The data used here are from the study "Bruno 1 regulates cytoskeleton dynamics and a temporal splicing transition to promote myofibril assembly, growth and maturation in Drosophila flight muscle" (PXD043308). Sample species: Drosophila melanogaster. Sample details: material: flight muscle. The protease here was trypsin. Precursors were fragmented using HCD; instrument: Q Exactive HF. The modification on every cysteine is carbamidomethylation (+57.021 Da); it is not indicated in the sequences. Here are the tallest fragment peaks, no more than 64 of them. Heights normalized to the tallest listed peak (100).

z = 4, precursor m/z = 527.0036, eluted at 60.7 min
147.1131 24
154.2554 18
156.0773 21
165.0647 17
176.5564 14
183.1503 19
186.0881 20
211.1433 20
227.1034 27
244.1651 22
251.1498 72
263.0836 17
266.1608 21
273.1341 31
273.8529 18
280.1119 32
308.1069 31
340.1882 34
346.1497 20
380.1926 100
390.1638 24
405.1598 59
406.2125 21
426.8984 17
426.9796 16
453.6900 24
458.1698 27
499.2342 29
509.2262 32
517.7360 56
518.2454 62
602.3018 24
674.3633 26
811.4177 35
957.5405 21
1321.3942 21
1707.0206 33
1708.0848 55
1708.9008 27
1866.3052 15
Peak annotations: 147.1131 [y1+] | 674.3633 [y6+] | 811.4177 [y7+] | 406.2125 [y7++] | 308.1069 [b2+] | 405.1598 [b3+] | 518.2454 [b4+] | 266.1608 [y2-H2O+] | 280.1119 [a2+] | 340.1882 [internal PLE]
Plausible peptides:
- CFPLEANADYLHGVSFHK [90%]
PTMs: only the fixed ones
Precursor mass error: +0.8 ppm
Share of listed intensity explained: 29%
Bonds covered: 6 of 17
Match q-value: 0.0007
Organism: Drosophila melanogaster
Observed mass: 2103.985 Da